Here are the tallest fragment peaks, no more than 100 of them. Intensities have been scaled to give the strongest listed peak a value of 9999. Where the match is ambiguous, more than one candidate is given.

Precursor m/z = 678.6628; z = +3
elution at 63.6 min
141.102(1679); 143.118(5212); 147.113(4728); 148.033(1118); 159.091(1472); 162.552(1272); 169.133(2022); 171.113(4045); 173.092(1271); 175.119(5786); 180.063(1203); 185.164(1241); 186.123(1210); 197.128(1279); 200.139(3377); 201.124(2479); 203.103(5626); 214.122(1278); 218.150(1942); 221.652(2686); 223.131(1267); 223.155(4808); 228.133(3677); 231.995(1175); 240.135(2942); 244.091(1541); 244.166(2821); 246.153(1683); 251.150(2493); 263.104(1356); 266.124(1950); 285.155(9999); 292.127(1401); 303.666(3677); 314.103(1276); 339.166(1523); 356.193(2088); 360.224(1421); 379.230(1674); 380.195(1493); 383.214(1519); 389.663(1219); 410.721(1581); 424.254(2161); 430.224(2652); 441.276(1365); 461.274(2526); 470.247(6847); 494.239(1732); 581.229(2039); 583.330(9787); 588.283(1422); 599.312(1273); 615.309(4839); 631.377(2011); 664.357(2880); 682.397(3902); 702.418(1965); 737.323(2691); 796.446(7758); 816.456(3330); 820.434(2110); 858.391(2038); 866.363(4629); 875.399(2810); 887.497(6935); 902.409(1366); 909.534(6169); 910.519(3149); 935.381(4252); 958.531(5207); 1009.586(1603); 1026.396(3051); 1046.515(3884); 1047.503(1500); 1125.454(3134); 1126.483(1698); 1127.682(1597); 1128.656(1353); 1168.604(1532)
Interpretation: HIENQDEC[+57.0215]VLNVISHAR (prob. 99%)
Modified residues: carbamidomethylation on C8; Molecular formula: C84H136N28O29S; Explained intensity: 31%; Organism: Homo sapiens; Specificity: one end was not made by the enzyme
Ion assignments: y1 (175.119), a2 (223.155), y2 (246.153), b2 (251.150), b3 (380.195), y3 (383.214), y4 (470.247), b4 (494.239), y5 (583.330), y6 (682.397), b6 (737.323), y7 (796.446), b7 (866.363), y8 (909.534), b8 (1026.396), b9 (1125.454), y10 (1168.604)

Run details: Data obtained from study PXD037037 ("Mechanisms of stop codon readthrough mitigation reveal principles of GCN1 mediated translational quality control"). The study's record names Caenorhabditis elegans and Homo sapiens. The protease here was trypsin. The fragmentation method was HCD, and the measurements were made on Q Exactive HF.